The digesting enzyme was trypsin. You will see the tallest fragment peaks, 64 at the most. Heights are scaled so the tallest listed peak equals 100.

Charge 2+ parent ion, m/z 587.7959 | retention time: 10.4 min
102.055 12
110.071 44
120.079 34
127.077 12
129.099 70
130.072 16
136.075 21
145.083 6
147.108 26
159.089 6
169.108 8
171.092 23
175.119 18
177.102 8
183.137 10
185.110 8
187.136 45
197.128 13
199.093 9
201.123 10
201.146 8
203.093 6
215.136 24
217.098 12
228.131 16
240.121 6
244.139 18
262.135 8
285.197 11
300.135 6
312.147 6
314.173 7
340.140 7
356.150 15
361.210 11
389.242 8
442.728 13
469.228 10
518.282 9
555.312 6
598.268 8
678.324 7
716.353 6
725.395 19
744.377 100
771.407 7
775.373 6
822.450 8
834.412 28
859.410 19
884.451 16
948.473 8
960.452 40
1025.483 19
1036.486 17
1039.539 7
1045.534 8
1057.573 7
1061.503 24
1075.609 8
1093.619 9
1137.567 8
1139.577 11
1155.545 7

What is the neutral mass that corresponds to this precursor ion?
1173.577 Da, where the mass equals 2 times (m/z − 1.00728).

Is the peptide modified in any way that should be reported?
No.

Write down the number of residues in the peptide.
Number of residues: 10.

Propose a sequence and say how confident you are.
ITTDPEEIEK [almost certain, 99%]

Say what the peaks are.
E immonium at 102.055, b2-H2O+ at 197.128, b2+ at 215.136, y3+ at 389.242, internal PEEI at 469.228, y4+ at 518.282, internal PEEIE at 598.268, y6+ at 744.377, y7+ at 859.410, y8+ at 960.452, y9+ at 1061.503

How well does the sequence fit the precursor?
Calculated m/z 587.7955 implies an error of +0.6 ppm.

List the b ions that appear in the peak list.
b2.

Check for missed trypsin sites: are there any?
It has none.

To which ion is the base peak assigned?
m/z 744.377 is identified as y6+, representing the last 6 residues (PEEIEK), charge 1+.